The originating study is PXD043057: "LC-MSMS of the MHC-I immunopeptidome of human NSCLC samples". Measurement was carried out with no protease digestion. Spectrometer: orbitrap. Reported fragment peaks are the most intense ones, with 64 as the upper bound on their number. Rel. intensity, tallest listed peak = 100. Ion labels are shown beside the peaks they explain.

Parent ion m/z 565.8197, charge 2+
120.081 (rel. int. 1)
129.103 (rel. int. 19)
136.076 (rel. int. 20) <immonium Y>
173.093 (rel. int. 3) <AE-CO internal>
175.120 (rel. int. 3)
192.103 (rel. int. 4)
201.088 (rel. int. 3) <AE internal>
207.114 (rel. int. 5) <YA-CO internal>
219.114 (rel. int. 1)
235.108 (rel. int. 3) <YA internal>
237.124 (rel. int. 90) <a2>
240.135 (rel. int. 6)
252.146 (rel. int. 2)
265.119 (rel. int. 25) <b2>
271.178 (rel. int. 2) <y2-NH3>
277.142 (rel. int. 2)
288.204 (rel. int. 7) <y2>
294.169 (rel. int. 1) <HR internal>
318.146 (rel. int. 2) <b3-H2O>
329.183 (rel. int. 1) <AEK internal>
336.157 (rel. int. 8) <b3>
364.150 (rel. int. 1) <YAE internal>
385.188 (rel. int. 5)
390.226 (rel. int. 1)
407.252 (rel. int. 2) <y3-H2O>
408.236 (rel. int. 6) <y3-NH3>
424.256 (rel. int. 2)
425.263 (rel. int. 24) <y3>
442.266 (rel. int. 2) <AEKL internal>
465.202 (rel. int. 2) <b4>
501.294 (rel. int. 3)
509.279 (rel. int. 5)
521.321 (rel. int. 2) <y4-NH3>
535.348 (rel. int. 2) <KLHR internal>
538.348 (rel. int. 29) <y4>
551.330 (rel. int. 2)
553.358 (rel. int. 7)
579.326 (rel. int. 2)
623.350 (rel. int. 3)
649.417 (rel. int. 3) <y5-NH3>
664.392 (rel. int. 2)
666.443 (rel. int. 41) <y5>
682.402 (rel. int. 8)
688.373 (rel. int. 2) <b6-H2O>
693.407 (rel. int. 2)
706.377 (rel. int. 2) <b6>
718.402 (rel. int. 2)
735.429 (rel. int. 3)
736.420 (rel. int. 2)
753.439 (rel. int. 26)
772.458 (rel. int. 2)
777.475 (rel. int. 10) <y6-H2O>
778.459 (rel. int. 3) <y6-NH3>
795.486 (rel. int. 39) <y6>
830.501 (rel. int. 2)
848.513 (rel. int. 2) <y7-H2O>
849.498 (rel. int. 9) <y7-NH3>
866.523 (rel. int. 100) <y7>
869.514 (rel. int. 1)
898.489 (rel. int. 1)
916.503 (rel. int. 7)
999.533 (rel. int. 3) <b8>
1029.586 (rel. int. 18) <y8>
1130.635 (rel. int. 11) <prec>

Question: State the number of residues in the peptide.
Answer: Number of residues: 9.

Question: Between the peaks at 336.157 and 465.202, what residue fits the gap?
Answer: The spacing of 129.045 matches glutamate (E), whose residue mass is 129.043.

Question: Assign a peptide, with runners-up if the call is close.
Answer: {"TYAEKLHRL": "99%"}

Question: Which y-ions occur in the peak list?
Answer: y2, y3, y4, y5, y6, y7 and y8.

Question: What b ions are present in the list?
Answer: b2, b3, b4, b6 and b8.

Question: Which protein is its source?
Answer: Dystonin (DST, Q03001), residues 672 to 680.

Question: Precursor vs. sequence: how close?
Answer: Computed m/z 565.8195, giving +0.4 ppm error.